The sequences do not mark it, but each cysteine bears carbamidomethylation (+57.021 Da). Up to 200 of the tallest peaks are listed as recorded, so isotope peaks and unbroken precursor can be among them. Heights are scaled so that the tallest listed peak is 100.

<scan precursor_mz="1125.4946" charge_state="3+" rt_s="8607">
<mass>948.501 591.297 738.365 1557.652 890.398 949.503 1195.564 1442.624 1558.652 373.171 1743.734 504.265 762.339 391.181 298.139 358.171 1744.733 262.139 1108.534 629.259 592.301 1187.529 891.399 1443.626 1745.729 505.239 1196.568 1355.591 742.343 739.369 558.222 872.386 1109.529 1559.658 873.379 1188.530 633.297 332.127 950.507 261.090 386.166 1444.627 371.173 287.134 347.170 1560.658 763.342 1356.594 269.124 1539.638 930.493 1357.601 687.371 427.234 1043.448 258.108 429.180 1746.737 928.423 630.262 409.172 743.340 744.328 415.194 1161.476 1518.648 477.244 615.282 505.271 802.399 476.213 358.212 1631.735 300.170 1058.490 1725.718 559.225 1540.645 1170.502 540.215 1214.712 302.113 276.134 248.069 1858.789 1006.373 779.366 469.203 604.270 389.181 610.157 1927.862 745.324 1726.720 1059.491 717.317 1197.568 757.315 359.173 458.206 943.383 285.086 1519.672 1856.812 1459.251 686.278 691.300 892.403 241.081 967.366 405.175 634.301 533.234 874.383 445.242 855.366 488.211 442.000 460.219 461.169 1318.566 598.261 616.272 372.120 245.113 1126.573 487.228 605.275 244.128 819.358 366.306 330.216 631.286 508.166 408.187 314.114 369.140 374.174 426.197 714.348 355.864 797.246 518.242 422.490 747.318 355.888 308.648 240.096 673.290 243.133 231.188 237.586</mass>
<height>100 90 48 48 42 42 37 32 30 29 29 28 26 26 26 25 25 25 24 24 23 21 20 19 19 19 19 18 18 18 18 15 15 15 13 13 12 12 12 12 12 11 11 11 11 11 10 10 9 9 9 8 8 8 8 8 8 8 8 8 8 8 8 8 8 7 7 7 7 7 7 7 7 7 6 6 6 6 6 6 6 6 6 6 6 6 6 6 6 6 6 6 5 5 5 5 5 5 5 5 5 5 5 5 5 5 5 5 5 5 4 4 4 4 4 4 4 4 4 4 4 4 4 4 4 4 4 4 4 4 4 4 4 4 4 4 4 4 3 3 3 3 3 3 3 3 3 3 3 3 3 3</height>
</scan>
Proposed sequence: ASQAFQEQPAEMEALWDSCSCPLFSLEDK
Estimated probability: 0.99
Calculated monoisotopic mass: 3373.4577 Da
Precursor error: +1.3 ppm
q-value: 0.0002
Species: Sparus aurata
Order not fixed by the main ion series: A1-Q3, P9-A10, P22-L23, D28-K29
Peak identities: int(QE-H2O) (240.096) | int(LE) (243.133) | y2-H2O (244.128) | y2-NH3 (245.113) | int(SC) (248.069) | int(QE) (258.108) | int(EM) (261.090) | y2 (262.139) | b3-H2O (269.124) | int(FQ) (276.134) | b3 (287.134) | int(PAE) (298.139) | int(LW) (300.170) | int(WD) (302.113) | int(AEM-H2O) (314.114) | int(AEM) (332.127) | int(QAF) (347.170) | b4 (358.171) | int(PLF) (358.212) | b4 isotope (359.173) | int(CPL) (371.173) | y3-H2O (373.171) | y3-H2O isotope (374.174) | int(QEQ) (386.166) | y3 (391.181) | int(FQE) (405.175) | int(LWD) (415.194) | int(EQPA) (426.197) | int(PAEM) (429.180) | int(PLFS) (445.242) | int(SCPL) (458.206) | int(AEME) (461.169) | int(AFQE) (476.213) | a5 (477.244) | b5-H2O (487.228) | b5-NH3 (488.211) | y4 (504.265) | b5 (505.239) | y4 isotope (505.271) | int(CPLF) (518.242) | int(FQEQ) (533.234) | int(PAEME) (558.222) | int(PAEME) isotope (559.225) | y5 (591.297) | y5 isotope (592.301) | b6-H2O (615.282) | b6-NH3 (616.272) | int(PAEMEA) (629.259) | int(PAEMEA) isotope (630.262) | b6 (633.297) | b6 isotope (634.301) | int(PLFSLE) (687.371) | y6 (738.365) | y6 isotope (739.369) | b7-H2O (744.328) | b7 (762.339) | b7 isotope (763.342) | b8 (890.398) | b8 isotope (891.399) | b8 2nd isotope (892.403) | y8-H2O (930.493) | y8 (948.501) | y8 isotope (949.503) | y8 2nd isotope (950.507) | b10 (1058.490) | b10 isotope (1059.491) | y9 (1108.534) | y9 isotope (1109.529) | b11-NH3 (1170.502) | b11 (1187.529) | b11 isotope (1188.530) | y10 (1195.564) | y10 isotope (1196.568) | y10 2nd isotope (1197.568) | b12 (1318.566) | y11 (1355.591) | y11 isotope (1356.594) | y11 2nd isotope (1357.601) | y12 (1442.624) | y12 isotope (1443.626) | y12 2nd isotope (1444.627) | b14 (1518.648) | y13-H2O (1539.638) | y13-H2O isotope (1540.645) | y13 (1557.652) | y13 isotope (1558.652) | y13 2nd isotope (1559.658) | y13 3rd isotope (1560.658) | b15 (1631.735) | y14-H2O (1725.718) | y14-H2O isotope (1726.720) | y14 (1743.734) | y14 isotope (1744.733) | y14 2nd isotope (1745.729) | y14 3rd isotope (1746.737) | y15 (1856.812) | y16 (1927.862)

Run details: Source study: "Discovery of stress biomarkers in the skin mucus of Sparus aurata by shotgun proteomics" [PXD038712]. Organism(s): Sparus aurata. Recorded for this sample: material: skin mucus; treatment: hypoxia. Protein digestion was performed with trypsin. Instrument: Q Exactive.